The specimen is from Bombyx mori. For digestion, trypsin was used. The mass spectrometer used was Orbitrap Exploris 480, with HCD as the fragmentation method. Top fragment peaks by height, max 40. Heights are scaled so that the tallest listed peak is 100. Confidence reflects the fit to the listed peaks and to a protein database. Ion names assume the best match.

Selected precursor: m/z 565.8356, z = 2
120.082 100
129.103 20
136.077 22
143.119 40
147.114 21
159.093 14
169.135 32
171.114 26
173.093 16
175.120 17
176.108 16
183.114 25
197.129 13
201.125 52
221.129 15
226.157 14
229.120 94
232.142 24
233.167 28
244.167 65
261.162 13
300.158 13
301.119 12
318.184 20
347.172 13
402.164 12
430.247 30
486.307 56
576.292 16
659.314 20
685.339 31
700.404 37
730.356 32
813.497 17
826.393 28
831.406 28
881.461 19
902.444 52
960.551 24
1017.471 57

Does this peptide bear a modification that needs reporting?
No, none to report.

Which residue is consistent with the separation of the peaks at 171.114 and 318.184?
The gap comes to 147.070. The residue that fits is phenylalanine (F), residue mass 147.068.

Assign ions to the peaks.
| m/z | ion |
|---|---|
| 120.082 | immonium F |
| 129.103 | y1-H2O |
| 143.119 | a2 |
| 147.114 | y1 |
| 171.114 | b2 |
| 318.184 | b3 |
| 486.307 | y4 |
| 700.404 | y6 |
| 813.497 | y7 |
| 960.551 | y8 |

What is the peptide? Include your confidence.
AVFIVDPNKK [confident, 99%]
Apparently also in the isolation window: IDATANDWPK/2 at m/z 565.78, with b2 229.120, y2 244.167, b3 300.158, y3 430.247, y6 730.356, y7 831.406, y8 902.444, y9 1017.471